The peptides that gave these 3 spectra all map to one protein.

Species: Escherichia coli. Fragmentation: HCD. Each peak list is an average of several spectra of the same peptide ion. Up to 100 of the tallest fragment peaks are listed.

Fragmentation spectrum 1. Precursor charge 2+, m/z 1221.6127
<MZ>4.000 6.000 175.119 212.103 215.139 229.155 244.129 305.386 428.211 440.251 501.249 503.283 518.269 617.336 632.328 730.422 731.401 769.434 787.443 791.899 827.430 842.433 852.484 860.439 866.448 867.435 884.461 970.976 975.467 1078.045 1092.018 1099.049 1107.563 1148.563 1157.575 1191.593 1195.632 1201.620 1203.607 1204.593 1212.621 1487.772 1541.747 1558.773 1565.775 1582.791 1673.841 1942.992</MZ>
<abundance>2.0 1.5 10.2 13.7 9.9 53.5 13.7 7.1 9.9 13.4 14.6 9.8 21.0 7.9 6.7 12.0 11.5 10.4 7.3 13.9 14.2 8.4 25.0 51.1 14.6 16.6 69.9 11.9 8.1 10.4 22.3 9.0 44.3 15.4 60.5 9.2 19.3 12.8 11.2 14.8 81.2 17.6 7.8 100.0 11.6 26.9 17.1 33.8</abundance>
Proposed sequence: LDRDIRDPMELLDEVENELK
Chance of being right: 99%
Assigned peaks: 503.283: y4; 632.328: y5; 731.401: y6; 769.434: b6; 791.899: b13^2+; 842.433: y7-H2O; 860.439: y7; 866.448: b7-H2O; 867.435: b7-NH3; 884.461: b7; 975.467: y8; 1092.018: b18^2+; 1099.049: y18-NH3^2+; 1107.563: y18^2+; 1148.563: b19^2+; 1212.621: p-H2O^2+; 1541.747: y13-NH3; 1558.773: y13; 1565.775: b13-NH3; 1582.791: b13; 1942.992: y16

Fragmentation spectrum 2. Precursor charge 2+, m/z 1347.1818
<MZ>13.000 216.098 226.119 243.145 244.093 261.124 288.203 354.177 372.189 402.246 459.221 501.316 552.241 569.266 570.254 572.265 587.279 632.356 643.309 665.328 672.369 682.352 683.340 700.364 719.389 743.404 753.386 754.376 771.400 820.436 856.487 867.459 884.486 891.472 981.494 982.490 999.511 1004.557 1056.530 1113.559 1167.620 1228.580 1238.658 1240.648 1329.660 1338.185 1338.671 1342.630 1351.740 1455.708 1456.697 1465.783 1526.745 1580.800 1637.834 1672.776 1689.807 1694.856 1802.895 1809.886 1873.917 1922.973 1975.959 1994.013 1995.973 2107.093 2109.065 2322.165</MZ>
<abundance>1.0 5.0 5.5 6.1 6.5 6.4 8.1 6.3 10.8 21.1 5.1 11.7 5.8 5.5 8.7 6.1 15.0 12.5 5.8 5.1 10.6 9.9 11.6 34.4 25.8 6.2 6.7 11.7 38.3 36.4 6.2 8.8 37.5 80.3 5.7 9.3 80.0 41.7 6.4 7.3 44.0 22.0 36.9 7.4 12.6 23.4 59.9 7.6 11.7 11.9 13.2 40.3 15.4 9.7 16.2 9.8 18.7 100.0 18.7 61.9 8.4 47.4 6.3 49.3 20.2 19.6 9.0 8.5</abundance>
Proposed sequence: KNESQLALDGGDNLAYIATSMVNLR
Chance of being right: 99%
Assigned peaks: 216.098: SQ internal; 226.119: b2-NH3; 243.145: b2; 244.093: NE internal; 288.203: y2; 354.177: b3-H2O; 372.189: b3; 402.246: y3; 459.221: b4; 501.316: y4; 569.266: b5-H2O; 570.254: b5-NH3; 587.279: b5; 632.356: y5; 672.369: a6; 682.352: b6-H2O; 683.340: b6-NH3; 700.364: b6; 719.389: y6; 743.404: a7; 753.386: b7-H2O; 754.376: b7-NH3; 771.400: b7; 820.436: y7; 856.487: a8; 867.459: b8-NH3; 884.486: b8; 891.472: y8; 981.494: b9-H2O; 982.490: b9-NH3; 999.511: b9; 1004.557: y9; 1056.530: b10; 1113.559: b11; 1167.620: y10; 1228.580: b12; 1238.658: y11; 1338.185: p-H2O^2+; 1338.671: p-NH3^2+; 1342.630: b13; 1351.740: y12; 1455.708: b14; 1456.697: b14 13C; 1465.783: y13; 1526.745: b15; 1580.800: y14; 1637.834: y15; 1672.776: b16-NH3; 1689.807: b16; 1694.856: y16; 1802.895: b17; 1809.886: y17; 1873.917: b18; 1922.973: y18; 1994.013: y19; 2107.093: y20; 2322.165: y22

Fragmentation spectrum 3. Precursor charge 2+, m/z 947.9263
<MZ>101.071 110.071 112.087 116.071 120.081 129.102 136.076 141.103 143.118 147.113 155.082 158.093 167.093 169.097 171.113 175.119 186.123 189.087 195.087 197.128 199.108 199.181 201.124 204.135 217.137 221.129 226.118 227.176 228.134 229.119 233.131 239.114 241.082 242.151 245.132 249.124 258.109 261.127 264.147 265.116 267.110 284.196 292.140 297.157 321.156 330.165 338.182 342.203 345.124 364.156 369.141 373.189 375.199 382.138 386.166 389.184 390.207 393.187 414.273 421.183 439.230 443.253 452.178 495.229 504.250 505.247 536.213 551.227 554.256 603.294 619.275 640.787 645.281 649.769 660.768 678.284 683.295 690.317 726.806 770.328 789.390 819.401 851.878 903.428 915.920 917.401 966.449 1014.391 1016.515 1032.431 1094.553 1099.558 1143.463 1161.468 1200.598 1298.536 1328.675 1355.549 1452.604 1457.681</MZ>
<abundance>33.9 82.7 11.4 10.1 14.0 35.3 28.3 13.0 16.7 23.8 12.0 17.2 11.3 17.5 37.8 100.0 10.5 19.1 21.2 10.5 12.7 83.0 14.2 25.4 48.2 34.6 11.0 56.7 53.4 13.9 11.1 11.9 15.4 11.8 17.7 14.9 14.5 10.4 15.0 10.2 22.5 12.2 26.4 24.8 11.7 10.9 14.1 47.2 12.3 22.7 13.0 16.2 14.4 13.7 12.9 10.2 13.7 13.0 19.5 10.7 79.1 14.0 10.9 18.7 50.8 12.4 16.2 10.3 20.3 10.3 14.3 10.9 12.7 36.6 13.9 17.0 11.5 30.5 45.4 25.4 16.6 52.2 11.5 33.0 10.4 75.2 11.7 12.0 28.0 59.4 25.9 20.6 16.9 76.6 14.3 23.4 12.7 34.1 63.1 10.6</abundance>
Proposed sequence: LLDTPGHEDFSEDTYR
Chance of being right: 99%
Assigned peaks: 110.071: immonium H; 112.087: immonium R-NH3; 120.081: immonium F; 136.076: immonium Y; 155.082: PG internal; 158.093: y1-NH3; 167.093: GH-CO internal; 171.113: TP-CO internal; 175.119: y1; 195.087: GH internal; 199.108: TP internal; 199.181: a2; 201.124: LD-CO internal; 227.176: b2; 229.119: LD internal; 239.114: HE-CO internal; 265.116: TY internal; 267.110: HE internal; 292.140: PGH internal; 321.156: y2-NH3; 330.165: LDT internal; 338.182: y2; 342.203: b3; 364.156: FSE internal; 382.138: HED internal; 393.187: TPGH internal; 421.183: PGHE internal; 439.230: y3; 443.253: b4; 536.213: PGHED internal; 554.256: y4; 649.769: y10^2+; 678.284: y11^2+; 683.295: y5; 726.806: y12^2+; 770.328: y6; 917.401: y7; 1032.431: y8; 1143.463: y9-H2O; 1161.468: y9; 1298.536: y10; 1355.549: y11; 1452.604: y12

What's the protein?
Peptide chain release factor RF3 (prfC, P0A7I4).

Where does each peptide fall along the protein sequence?
LLDTPGHEDFSEDTYR (86-101), LDRDIRDPMELLDEVENELK (144-163), KNESQLALDGGDNLAYIATSMVNLR (488-512).

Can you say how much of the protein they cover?
12% of the protein: 61 of 529 residues.